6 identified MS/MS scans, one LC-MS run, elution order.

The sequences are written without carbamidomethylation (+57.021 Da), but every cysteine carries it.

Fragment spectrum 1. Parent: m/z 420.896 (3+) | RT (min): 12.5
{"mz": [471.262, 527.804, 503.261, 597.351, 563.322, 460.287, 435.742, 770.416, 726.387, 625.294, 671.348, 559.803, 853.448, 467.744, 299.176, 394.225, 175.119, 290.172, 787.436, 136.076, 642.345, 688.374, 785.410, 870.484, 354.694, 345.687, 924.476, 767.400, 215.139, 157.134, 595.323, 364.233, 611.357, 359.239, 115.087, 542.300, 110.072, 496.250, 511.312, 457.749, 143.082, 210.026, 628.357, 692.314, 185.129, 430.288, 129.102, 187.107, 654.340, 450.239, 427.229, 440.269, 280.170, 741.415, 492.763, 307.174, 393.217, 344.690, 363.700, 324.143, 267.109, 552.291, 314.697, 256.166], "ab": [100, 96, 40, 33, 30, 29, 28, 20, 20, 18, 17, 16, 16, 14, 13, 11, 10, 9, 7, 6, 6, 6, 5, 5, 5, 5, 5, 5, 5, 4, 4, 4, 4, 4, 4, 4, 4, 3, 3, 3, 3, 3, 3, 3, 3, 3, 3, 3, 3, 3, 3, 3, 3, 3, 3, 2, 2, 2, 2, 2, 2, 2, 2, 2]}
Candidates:
#1 AALAM(+15.99)VEEVRR - 99%
Chemical formula: C52H93N17O17S
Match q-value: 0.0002
Order not fixed by the main ion series: V9-R10
Ion assignments:
* 471.26 = y(8)-CH4SO^2
* 527.80 = y(9)-CH4SO^2
* 503.26 = y(8)^2
* 563.32 = y(10)-CH4SO^2
* 435.74 = y(7)-CH4SO^2
* 770.42 = y(6)-NH3
* 671.35 = y(5)-NH3
* 559.80 = y(9)^2
* 467.74 = y(7)^2
* 394.23 = y(6)^2
* 175.12 = y(1)
* 787.44 = y(6)
* 688.37 = y(5)
* 870.48 = y(7)-CH4SO
* 595.32 = y(10)^2
* 115.09 = a(2)
* 542.30 = y(4)-NH3
* 143.08 = b(2)
* 430.29 = y(3)
* 280.17 = y(4)^2
* 344.69 = y(5)^2
* 256.17 = b(3)

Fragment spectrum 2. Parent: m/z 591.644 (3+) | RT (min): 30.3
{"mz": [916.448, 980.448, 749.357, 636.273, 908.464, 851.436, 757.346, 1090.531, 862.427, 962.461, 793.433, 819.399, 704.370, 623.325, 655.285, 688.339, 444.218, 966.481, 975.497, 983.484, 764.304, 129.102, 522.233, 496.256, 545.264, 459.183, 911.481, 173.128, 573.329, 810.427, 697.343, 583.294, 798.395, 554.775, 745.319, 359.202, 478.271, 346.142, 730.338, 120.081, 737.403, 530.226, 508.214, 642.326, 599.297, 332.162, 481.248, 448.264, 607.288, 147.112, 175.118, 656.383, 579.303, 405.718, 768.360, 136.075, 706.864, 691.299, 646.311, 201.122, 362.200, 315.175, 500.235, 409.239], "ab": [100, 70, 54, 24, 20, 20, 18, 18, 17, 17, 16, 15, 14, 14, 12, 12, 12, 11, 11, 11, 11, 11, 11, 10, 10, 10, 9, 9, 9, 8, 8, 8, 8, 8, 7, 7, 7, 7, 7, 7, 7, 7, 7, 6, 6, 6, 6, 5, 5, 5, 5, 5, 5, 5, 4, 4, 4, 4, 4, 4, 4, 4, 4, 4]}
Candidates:
#1 TPAGDKLDLILNCASGK - 90%
Chemical formula: C75H129N21O26S
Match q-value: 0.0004
Order not fixed by the main ion series: T1-D8, A14-G16
Ion assignments:
* 749.36 = y(7)
* 636.27 = y(6)
* 129.10 = y(1)-H2O
* 522.23 = y(5)
* 911.48 = b(9)
* 798.40 = b(8)
* 147.11 = y(1)
* 362.20 = y(4)

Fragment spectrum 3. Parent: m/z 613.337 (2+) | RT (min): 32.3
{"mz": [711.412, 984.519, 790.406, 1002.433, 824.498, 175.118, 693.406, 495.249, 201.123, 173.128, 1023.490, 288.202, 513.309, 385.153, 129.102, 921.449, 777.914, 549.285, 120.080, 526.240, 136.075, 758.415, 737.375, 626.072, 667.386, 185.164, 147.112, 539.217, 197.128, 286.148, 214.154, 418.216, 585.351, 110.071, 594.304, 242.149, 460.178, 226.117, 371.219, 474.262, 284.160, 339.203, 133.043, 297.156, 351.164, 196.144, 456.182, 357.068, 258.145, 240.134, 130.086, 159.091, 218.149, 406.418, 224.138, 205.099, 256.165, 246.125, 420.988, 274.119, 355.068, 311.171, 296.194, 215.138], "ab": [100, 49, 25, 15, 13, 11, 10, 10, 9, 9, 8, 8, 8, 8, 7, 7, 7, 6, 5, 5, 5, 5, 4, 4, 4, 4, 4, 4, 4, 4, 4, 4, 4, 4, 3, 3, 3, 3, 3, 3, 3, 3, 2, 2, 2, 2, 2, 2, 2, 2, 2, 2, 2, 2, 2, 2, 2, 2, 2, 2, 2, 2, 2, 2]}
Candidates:
#1 QLCLPTPQLR - 99%
Chemical formula: C53H92N16O15S
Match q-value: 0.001
Order not fixed by the main ion series: Q1-L2, P5-T6, P7-Q8
Ion assignments:
* 711.41 = y(6)
* 984.52 = y(8)
* 824.50 = y(7)
* 175.12 = y(1)
* 693.41 = y(6)-H2O
* 288.20 = y(2)
* 513.31 = y(4)
* 385.15 = b(3)-NH3
* 921.45 = b(8)-NH3
* 214.15 = a(2)
* 594.30 = b(5)-H2O
* 242.15 = b(2)
* 226.12 = int(PQ)
* 339.20 = int(PQL)
* 133.04 = imm(C(cam))
* 224.14 = b(2)-H2O
* 246.13 = int(LC-CO)
* 274.12 = int(LC)

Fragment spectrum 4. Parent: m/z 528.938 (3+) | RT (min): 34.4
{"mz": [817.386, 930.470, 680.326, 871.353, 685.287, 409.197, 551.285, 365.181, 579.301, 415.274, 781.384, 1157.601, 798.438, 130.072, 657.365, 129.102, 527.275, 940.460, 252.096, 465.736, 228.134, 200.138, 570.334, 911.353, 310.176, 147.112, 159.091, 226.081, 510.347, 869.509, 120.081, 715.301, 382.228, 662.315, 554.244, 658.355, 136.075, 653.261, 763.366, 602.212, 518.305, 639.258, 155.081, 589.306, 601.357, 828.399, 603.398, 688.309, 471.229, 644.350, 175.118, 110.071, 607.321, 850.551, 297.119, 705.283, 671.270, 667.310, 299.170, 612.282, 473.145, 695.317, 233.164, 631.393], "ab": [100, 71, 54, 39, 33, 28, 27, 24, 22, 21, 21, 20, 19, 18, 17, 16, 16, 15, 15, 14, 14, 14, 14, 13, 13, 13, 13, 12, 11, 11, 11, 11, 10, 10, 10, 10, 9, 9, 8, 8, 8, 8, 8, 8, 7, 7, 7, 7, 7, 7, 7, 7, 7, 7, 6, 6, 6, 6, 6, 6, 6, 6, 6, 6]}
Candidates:
#1 ENALNILHETMTAK - 90%
Chemical formula: C67H113N19O23S
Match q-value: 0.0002
Order not fixed by the main ion series: E1-L4, N5-I6, T10-A13
Ion assignments:
* 817.39 = y(7)
* 930.47 = y(8)
* 680.33 = y(6)
* 409.20 = y(7)^2
* 551.29 = y(5)
* 579.30 = y(10)^2
* 1157.60 = y(10)
* 129.10 = y(1)-H2O
* 465.74 = y(8)^2
* 200.14 = y(2)-H2O
* 147.11 = y(1)
* 226.08 = b(2)-H2O
* 662.32 = y(6)-H2O
* 110.07 = imm(H)
* 297.12 = b(3)-H2O
* 299.17 = int(NAL)

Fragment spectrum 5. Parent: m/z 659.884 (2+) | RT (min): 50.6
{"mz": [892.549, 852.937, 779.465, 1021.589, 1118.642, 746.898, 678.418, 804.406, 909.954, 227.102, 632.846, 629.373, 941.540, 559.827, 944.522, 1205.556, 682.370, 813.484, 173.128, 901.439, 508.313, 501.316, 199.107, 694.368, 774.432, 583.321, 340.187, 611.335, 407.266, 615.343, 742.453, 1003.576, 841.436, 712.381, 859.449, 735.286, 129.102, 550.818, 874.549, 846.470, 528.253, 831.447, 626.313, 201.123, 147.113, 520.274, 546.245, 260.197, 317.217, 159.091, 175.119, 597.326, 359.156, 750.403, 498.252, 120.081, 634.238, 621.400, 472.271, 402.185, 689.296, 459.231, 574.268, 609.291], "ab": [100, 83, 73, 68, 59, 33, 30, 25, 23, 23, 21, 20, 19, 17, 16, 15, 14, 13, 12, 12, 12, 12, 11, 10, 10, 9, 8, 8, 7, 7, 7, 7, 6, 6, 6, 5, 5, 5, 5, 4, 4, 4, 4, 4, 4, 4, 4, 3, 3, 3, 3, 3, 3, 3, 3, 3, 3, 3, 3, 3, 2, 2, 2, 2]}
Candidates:
#1 SIPEITGLTFLK - 99%
Chemical formula: C62H103N13O18
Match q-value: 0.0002
Order not fixed by the main ion series: S1-I2
Ion assignments:
* 892.55 = y(8)
* 779.47 = y(7)
* 1021.59 = y(9)
* 1118.64 = y(10)
* 678.42 = y(6)
* 227.10 = int(PE)
* 559.83 = y(10)^2
* 173.13 = a(2)
* 508.31 = y(4)
* 199.11 = int(PE-CO)
* 340.19 = int(IPE)
* 611.34 = int(PEITGL)
* 407.27 = y(3)
* 1003.58 = y(9)-H2O
* 129.10 = y(1)-H2O
* 550.82 = y(10)-H2O^2
* 201.12 = b(2)
* 147.11 = y(1)
* 260.20 = y(2)
* 498.25 = int(PEITG)
* 120.08 = imm(F)
* 621.40 = y(5)

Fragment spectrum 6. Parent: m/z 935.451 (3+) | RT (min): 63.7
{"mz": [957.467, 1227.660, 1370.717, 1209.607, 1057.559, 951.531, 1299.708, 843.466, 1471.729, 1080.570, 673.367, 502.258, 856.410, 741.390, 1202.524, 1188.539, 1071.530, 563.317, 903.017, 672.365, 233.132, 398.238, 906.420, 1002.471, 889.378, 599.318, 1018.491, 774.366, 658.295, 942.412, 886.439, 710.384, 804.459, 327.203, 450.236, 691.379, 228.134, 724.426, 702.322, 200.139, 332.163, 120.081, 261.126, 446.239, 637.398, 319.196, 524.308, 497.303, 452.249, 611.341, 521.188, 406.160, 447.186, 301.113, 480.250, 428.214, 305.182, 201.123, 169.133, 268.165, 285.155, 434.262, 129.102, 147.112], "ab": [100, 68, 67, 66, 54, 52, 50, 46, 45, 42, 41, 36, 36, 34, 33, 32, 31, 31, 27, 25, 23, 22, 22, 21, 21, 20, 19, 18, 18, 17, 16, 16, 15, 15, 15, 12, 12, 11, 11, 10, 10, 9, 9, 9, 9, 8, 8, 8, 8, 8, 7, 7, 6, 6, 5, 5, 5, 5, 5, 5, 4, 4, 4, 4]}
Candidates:
#1 M(+15.99)IADIDKDGSGTIDFEEFLQLMTAK - 99%
Chemical formula: C122H194N28O43S2
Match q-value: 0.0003
Order not fixed by the main ion series: I5-F15, T23-A24
Ion assignments:
* 1209.61 = y(10)
* 951.53 = y(8)
* 1080.57 = y(9)
* 673.37 = y(6)-H2O
* 1202.52 = b(12)-H2O
* 563.32 = y(5)
* 233.13 = a(2)
* 886.44 = y(24)^3
* 804.46 = y(7)
* 450.24 = y(4)
* 691.38 = y(6)
* 200.14 = y(2)-H2O
* 332.16 = b(3)
* 120.08 = imm(F)
* 261.13 = b(2)
* 319.20 = y(3)
* 521.19 = int(DFEE)
* 406.16 = int(FEE)
* 447.19 = b(4)
* 201.12 = y(2)-NH3
* 268.17 = b(3)-CH4SO
* 129.10 = y(1)-H2O
* 147.11 = y(1)

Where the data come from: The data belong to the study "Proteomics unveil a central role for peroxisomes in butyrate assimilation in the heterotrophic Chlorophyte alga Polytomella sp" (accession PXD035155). Organism(s): Polytomella sp. SAG 198.80. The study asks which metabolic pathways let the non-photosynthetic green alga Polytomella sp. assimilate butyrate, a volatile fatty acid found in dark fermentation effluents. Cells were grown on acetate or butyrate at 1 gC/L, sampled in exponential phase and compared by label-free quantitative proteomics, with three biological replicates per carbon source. The sample: strain: SAG 198.80; material: cells; medium: HBP medium with butyrate (1 gC/L); time: exponential growth phase. Peptides were produced with trypsin as the protease. The data come from Q Exactive HF.